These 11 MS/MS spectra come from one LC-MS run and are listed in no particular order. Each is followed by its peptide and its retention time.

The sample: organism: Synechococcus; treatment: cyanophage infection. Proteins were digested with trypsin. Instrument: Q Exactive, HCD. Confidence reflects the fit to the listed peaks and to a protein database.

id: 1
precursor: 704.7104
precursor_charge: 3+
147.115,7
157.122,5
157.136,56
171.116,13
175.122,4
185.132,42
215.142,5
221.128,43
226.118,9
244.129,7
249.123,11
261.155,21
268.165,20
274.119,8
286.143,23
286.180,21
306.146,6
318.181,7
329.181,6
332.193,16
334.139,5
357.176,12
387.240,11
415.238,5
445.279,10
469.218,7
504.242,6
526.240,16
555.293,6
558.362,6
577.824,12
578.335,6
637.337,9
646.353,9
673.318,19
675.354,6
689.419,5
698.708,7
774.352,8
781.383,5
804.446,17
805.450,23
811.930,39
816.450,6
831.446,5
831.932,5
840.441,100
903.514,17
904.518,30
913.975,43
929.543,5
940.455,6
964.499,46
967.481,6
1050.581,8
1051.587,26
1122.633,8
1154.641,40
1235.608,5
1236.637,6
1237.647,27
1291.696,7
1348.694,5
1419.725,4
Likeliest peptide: ALTFGPSFHPQIEEILANK
Chance of being right: 99%
Peaks accounted for: y(1) 147.115; y(2) 261.155; y(3) 332.193; y(4) 445.279; y(5) 558.362; y(7) 816.450; y(10) 1154.641; y(10) 2+ 577.824; y(11) 1291.696; y(11) 2+ 646.353; y(14) 2+ 811.930; y(15) 2+ 840.441; y(16) 2+ 913.975; y(17) 2+ 964.499; b(2) 185.132; b(3) 286.180; y(2)-NH3 244.129; y(15)-H2O 2+ 831.446; y(15)-NH3 2+ 831.932; b(3)-H2O 268.165; b(4)-H2O 415.238; b(9)-H2O 940.455; a(2) 157.136; precursor-H2O 3+ 698.708; internal TF-CO 221.128; internal PQ 226.118; internal TF 249.123; internal TFG 306.146; internal PSFH 469.218
RT: 198.6 min

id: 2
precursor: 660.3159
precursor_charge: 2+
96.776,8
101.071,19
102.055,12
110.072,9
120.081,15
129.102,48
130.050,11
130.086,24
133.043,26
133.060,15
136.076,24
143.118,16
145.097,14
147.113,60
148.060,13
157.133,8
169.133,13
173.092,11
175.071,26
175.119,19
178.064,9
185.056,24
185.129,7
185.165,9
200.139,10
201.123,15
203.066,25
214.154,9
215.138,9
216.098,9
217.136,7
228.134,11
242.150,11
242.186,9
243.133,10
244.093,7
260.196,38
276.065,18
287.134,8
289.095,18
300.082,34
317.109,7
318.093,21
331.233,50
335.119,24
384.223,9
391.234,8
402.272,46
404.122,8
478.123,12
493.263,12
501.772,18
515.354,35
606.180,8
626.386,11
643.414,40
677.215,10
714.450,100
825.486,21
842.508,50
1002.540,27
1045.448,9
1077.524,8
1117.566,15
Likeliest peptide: DSDC(cam)QAQLAALK
Chance of being right: 99%
Peaks accounted for: y(1) 147.113; y(2) 260.196; y(3) 331.233; y(4) 402.272; y(5) 515.354; y(6) 643.414; y(7) 714.450; y(8) 842.508; y(9) 1002.540; y(9) 2+ 501.772; y(10) 1117.566; b(2) 203.066; b(3) 318.093; b(4) 478.123; b(5) 606.180; b(6) 677.215; y(1)-H2O 129.102; y(1)-NH3 130.086; y(2)-H2O 242.186; y(6)-NH3 626.386; y(8)-NH3 825.486; y(9)-NH3 2+ 493.263; b(2)-H2O 185.056; b(3)-H2O 300.082; a(2) 175.071; internal LA-CO 157.133; internal LA 185.129; internal QL-CO 214.154; internal QL 242.150; internal DC(cam) 276.065; internal C(cam)Q 289.095; internal AQLA 384.223; internal DC(cam)Q 404.122; Imm-Q 101.071; Imm-C(cam) 133.043
RT: 109.5 min

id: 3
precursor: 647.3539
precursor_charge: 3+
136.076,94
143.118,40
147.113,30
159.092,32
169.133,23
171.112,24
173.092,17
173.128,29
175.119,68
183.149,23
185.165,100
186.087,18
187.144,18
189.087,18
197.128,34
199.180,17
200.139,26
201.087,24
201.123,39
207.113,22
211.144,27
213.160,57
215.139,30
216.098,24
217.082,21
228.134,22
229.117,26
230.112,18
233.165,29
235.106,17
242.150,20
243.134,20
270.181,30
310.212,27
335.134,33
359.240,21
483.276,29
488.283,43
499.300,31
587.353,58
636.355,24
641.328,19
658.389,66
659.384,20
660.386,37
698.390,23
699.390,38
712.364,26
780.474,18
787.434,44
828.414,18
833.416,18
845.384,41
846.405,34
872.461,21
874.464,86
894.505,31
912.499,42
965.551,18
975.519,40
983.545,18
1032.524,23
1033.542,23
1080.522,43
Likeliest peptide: IPVIAGTGANATSEAVELAR
Chance of being right: 99%
Peaks accounted for: y(1) 175.119; y(3) 359.240; y(4) 488.283; y(5) 587.353; y(6) 658.389; y(7) 787.434; y(8) 874.464; y(9) 975.519; b(2) 211.144; b(3) 310.212; b(10) 894.505; b(11) 965.551; a(2) 183.149; internal GTG 216.098; internal AGT 230.112; internal IAG 242.150
RT: 161.8 min

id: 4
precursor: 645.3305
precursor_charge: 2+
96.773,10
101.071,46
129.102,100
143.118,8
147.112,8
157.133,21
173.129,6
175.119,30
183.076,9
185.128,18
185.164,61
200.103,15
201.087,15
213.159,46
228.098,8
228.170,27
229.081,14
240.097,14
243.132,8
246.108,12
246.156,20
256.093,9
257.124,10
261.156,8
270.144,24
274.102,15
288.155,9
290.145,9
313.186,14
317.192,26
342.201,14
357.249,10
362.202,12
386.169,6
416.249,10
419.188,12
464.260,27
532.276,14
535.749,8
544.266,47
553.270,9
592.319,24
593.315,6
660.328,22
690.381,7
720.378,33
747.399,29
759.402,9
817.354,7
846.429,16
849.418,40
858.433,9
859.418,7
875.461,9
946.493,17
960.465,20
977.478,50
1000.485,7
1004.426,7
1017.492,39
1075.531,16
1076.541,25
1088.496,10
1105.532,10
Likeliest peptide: LAQQEQQFAAR
Chance of being right: 99%
Peaks accounted for: y(1) 175.119; y(2) 246.156; y(3) 317.192; y(4) 464.260; y(5) 592.319; y(6) 720.378; y(7) 849.418; y(8) 977.478; y(9) 1105.532; y(9) 2+ 553.270; b(2) 185.128; b(3) 313.186; y(9)-H2O 2+ 544.266; a(2) 157.133; internal QQE 386.169; Imm-Q 101.071
RT: 77.8 min

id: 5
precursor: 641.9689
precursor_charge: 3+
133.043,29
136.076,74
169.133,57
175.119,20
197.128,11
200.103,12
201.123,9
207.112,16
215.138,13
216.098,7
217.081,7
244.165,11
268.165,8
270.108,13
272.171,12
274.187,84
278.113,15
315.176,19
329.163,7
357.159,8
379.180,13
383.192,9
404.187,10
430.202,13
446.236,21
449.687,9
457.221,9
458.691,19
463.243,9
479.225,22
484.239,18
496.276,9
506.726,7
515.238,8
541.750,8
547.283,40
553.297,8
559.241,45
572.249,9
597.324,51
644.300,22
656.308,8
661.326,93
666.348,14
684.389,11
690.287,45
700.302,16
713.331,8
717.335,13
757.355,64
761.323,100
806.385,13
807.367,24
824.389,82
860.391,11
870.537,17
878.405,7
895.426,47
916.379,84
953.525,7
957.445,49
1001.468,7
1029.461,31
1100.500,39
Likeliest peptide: FTHADQTDLAYNTGDVR
Chance of being right: 99%
Peaks accounted for: y(1) 175.119; y(2) 274.187; y(4) 446.236; y(5) 547.283; y(6) 661.326; y(7) 824.389; y(8) 895.426; b(4) 457.221; b(5) 572.249; b(6) 700.302; b(8) 916.379; b(8) 2+ 458.691; b(9) 1029.461; b(9) 2+ 515.238; b(10) 1100.500; y(6)-NH3 644.300; y(7)-H2O 806.385; y(7)-NH3 807.367; y(7)-NH3 2+ 404.187; y(8)-NH3 878.405; b(8)-H2O 2+ 449.687; b(9)-NH3 2+ 506.726; b(10)-H2O 2+ 541.750; a(9) 1001.468; internal NT 216.098; internal TD 217.081; internal YN 278.113; Imm-Y 136.076
RT: 106.3 min

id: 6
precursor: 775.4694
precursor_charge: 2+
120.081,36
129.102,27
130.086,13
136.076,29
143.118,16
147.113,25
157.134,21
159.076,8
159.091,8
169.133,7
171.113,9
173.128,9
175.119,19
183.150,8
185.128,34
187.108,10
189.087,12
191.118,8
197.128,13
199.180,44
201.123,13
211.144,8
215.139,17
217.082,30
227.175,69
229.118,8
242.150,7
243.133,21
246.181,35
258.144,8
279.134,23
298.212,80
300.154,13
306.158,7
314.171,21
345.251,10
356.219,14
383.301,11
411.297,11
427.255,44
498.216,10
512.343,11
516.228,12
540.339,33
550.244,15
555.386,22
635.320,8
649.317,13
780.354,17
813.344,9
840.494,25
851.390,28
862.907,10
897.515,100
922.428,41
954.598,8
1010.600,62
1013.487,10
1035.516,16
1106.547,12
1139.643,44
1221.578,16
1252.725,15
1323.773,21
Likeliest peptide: ILALELGGNNPLVVK
Chance of being right: 99%
Peaks accounted for: y(1) 147.113; y(2) 246.181; y(3) 345.251; y(5) 555.386; y(8) 840.494; y(9) 897.515; y(10) 1010.600; y(11) 1139.643; y(12) 1252.725; y(13) 1323.773; b(2) 227.175; b(3) 298.212; b(4) 411.297; b(5) 540.339; y(1)-H2O 129.102; y(1)-NH3 130.086; a(2) 199.180; a(4) 383.301; a(5) 512.343; internal LG-CO 143.118; internal LA-CO 157.134; internal LG 171.113; internal PL-CO 183.150; internal LA 185.128; internal PL 211.144; internal LE-CO 215.139; internal LE 243.133; internal ELG 300.154; internal ALE 314.171; internal LEL 356.219; internal LALE 427.255
RT: 190.1 min

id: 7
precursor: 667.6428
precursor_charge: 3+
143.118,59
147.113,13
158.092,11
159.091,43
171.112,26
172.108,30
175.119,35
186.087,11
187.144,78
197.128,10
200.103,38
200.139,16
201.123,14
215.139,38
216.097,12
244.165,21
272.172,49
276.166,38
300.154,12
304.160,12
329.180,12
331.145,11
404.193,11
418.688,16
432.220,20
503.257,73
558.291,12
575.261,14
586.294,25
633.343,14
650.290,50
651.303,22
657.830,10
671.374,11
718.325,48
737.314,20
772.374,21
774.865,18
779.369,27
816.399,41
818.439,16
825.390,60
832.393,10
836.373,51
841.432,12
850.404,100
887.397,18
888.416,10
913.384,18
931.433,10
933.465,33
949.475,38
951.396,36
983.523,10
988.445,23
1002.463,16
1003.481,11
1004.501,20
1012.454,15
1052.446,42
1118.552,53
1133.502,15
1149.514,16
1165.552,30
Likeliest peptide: IGEVHDGAAVTDWM(ox)AQER
Chance of being right: 99%
Peaks accounted for: y(1) 175.119; y(2) 304.160; y(3) 432.220; y(4) 503.257; y(5) 650.290; y(6) 836.373; y(6) 2+ 418.688; y(7) 951.396; y(8) 1052.446; b(2) 171.112; b(3) 300.154; b(6) 651.303; b(8) 779.369; b(9) 850.404; b(10) 949.475; b(12) 1165.552; y(1)-NH3 158.092; y(5)-CH4SO 586.294; y(6)-CH4SO 772.374; y(7)-CH4SO 887.397; y(8)-CH4SO 988.445; y(9)-H2O 1133.502; b(9)-H2O 832.393; a(2) 143.118; internal AQ-CO 172.108; internal AQ 200.103; internal VT 201.123; Imm-W 159.091
RT: 120.0 min

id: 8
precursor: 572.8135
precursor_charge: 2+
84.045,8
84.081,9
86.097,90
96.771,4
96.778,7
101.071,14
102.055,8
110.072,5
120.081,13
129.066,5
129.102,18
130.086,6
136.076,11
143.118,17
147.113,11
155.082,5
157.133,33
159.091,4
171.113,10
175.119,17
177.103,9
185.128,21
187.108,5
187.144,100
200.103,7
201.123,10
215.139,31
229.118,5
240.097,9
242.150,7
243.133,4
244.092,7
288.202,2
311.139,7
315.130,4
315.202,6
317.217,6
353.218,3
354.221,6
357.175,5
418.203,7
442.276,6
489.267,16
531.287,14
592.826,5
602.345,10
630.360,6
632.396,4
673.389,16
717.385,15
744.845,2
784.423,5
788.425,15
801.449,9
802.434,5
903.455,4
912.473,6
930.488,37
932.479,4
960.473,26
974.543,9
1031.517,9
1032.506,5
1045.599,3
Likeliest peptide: TIEQALGDGIK
Chance of being right: 99%
Peaks accounted for: y(1) 147.113; y(3) 317.217; y(5) 489.267; y(6) 602.345; y(7) 673.389; y(8) 801.449; y(9) 930.488; b(2) 215.139; y(1)-H2O 129.102; y(1)-NH3 130.086; y(8)-NH3 784.423; y(9)-H2O 912.473; a(2) 187.144; internal LG-CO 143.118; internal AL-CO 157.133; internal LG 171.113; internal AL 185.128; internal QA 200.103; internal ALG 242.150; internal IE 243.133; internal ALGD 357.175; Imm-E-H2O 84.045; Imm-K-NH3 84.081; Imm-L/I 86.097; Imm-Q 101.071; Imm-E 102.055
RT: 125.8 min

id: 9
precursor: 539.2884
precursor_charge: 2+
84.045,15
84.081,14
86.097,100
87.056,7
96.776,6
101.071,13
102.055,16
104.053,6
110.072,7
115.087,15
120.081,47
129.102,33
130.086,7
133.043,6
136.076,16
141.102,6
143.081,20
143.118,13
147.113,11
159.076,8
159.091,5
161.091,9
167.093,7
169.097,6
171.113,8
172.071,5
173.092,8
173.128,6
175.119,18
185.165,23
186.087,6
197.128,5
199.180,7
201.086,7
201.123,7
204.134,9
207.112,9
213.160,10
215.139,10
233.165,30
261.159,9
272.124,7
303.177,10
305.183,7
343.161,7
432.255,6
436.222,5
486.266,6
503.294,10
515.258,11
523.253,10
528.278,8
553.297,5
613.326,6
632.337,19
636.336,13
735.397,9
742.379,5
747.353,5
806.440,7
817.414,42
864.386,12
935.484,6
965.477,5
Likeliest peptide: LFGQEASAVR
Chance of being right: 99%
Peaks accounted for: y(1) 175.119; y(4) 432.255; y(5) 503.294; y(6) 632.337; y(8) 817.414; b(2) 261.159; y(5)-NH3 486.266; y(7)-H2O 742.379; a(2) 233.165; Imm-E-H2O 84.045; Imm-L/I 86.097; Imm-Q 101.071; Imm-E 102.055; Imm-F 120.081
RT: 101.3 min

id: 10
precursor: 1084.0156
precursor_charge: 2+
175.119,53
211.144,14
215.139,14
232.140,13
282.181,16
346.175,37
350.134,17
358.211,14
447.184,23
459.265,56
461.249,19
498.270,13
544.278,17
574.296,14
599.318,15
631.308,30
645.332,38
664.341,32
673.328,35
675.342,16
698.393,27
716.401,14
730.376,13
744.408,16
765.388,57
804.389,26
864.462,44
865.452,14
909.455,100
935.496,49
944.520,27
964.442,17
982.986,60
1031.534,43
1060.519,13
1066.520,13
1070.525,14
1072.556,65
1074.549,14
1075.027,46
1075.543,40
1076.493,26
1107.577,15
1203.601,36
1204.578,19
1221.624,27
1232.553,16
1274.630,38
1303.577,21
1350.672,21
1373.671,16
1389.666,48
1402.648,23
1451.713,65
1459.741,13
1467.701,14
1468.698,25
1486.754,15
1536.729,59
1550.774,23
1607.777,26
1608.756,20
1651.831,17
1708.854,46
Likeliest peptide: SDFPLAFDAMHAVTGPYATR
Chance of being right: 99%
Peaks accounted for: y(1) 175.119; y(6) 664.341; y(7) 765.388; y(8) 864.462; y(9) 935.496; y(10) 1072.556; y(11) 1203.601; y(12) 1274.630; y(13) 1389.666; y(14) 1536.729; y(15) 1607.777; y(15) 2+ 804.389; y(17) 2+ 909.455; y(18) 2+ 982.986; b(3) 350.134; b(4) 447.184; b(6) 631.308; b(9) 964.442; b(11) 1232.553; b(12) 1303.577; b(13) 1402.648; internal PL 211.144; internal PLA 282.181; internal FPL 358.211; internal PLAFD 544.278
RT: 201.8 min

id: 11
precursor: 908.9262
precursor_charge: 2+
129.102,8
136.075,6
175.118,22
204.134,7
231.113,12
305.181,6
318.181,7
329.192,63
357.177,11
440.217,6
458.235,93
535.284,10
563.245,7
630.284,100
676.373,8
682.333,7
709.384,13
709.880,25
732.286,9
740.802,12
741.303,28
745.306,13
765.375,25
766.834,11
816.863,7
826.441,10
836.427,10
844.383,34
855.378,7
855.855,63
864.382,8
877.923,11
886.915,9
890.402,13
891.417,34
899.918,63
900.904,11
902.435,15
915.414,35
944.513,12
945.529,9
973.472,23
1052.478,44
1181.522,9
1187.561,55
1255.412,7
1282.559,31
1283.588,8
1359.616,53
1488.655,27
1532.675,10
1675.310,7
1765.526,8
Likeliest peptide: KGVSYTEHAVDGDEPGR
Chance of being right: 99%
Peaks accounted for: y(1) 175.118; y(3) 329.192; y(4) 458.235; y(6) 630.284; y(7) 745.306; y(8) 844.383; y(9) 915.414; y(10) 1052.478; y(11) 1181.522; y(12) 1282.559; y(14) 1532.675; y(14) 2+ 766.834; b(5) 535.284; b(7) 765.375; b(8) 902.435; b(9) 973.472; b(11) 1187.561; b(13) 1359.616; b(14) 1488.655; precursor-H2O 2+ 899.918; Imm-Y 136.075
RT: 72.0 min